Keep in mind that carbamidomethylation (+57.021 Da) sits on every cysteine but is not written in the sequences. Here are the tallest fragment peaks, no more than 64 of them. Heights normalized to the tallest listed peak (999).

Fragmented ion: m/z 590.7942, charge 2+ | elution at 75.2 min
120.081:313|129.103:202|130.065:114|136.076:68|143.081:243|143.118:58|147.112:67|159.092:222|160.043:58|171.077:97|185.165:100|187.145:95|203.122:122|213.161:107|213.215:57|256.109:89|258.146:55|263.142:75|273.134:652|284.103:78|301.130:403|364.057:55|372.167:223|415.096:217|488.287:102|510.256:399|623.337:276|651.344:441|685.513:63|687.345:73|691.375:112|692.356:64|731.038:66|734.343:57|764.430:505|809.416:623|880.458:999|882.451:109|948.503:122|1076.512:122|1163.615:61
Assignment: NWAWISFEK (prob. 99%)
PTMs: none
Calculated mass: 1179.5713 Da
Matched intensity: 57%
Termini: one end was not made by the enzyme
Interpreted peaks: 147.112 = y1 | 510.256 = y4 | 623.337 = y5 | 809.416 = y6 | 880.458 = y7 | 301.130 = b2 | 372.167 = b3 | 129.103 = y1-H2O | 258.146 = y2-H2O | 284.103 = b2-NH3 | 273.134 = a2 | 120.081 = imm. F | 159.092 = imm. W

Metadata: Species of origin: Homo sapiens. Conditions of this sample: material: tracheal aspirate; clinical group: intubated premature infant with lung injury. Proteins were cut into peptides with trypsin. Fragmentation: HCD; instrument: Q Exactive.